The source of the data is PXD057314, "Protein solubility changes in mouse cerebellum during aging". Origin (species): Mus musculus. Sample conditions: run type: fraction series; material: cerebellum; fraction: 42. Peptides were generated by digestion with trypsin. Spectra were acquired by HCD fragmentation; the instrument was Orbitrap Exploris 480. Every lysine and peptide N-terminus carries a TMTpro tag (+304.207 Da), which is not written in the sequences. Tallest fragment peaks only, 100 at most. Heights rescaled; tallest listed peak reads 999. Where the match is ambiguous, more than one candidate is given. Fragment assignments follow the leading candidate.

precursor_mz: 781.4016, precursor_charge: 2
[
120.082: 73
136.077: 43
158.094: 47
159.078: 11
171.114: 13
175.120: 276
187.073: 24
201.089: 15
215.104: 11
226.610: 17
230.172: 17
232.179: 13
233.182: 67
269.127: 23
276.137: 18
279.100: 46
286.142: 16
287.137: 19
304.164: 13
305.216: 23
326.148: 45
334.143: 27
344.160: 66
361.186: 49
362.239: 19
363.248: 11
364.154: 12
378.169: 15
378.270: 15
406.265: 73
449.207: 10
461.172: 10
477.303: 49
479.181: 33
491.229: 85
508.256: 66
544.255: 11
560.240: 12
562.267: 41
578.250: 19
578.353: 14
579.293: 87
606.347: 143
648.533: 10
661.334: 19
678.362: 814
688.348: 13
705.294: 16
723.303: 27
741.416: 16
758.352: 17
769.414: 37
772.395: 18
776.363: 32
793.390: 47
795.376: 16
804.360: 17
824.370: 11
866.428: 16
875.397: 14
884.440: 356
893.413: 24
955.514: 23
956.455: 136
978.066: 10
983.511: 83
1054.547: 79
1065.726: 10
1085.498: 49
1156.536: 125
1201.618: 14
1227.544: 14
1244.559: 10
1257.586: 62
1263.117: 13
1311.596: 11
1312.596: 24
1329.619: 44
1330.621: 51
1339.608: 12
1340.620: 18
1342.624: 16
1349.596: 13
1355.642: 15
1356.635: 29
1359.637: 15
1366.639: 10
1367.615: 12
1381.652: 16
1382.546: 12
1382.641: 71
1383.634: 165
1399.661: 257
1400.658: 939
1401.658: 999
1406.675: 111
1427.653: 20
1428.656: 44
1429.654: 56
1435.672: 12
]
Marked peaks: Imm-F (120.082) | Imm-Y (136.077) | y1-NH3 (158.094) | GE-CO internal (159.078) | VA internal (171.114) | y1 (175.120) | GE internal (187.073) | AE internal (201.089) | DV internal (215.104) | AFG internal (276.137) | YD internal (279.100) | DVA internal (286.142) | y2-NH3 (287.137) | y2 (304.164) | intact tag (305.216) | FGE internal (334.143) | y3-NH3 (344.160) | y3 (361.186) | AEY internal (364.154) | YDV internal (378.169) | a1 (378.270) | b1 (406.265) | YDVA internal (449.207) | b2 (477.303) | AEYD internal (479.181) | y4-NH3 (491.229) | y4 (508.256) | y5-NH3 (562.267) | a3 (578.353) | y5 (579.293) | b3 (606.347) | y6-NH3 (661.334) | y6 (678.362) | a4 (741.416) | b4 (769.414) | p-H2O++ (772.395) | y7-NH3 (776.363) | y7 (793.390) | b5-H2O (866.428) | b5 (884.440) | a6 (955.514) | y8 (956.455) | b6 (983.511) | b7 (1054.547) | y9 (1085.498) | y10 (1156.536) | b8 (1201.618)
Sequence: TAEYDVAFGER 0.99
Intensity explained: 48% | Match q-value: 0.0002 | From protein: Collagen alpha-1(VI) chain (Col6a1, Q04857) | Protein positions: 988-998 | Organism: Mus musculus | Neutral mass: 1560.789 Da | Order taken from the database: none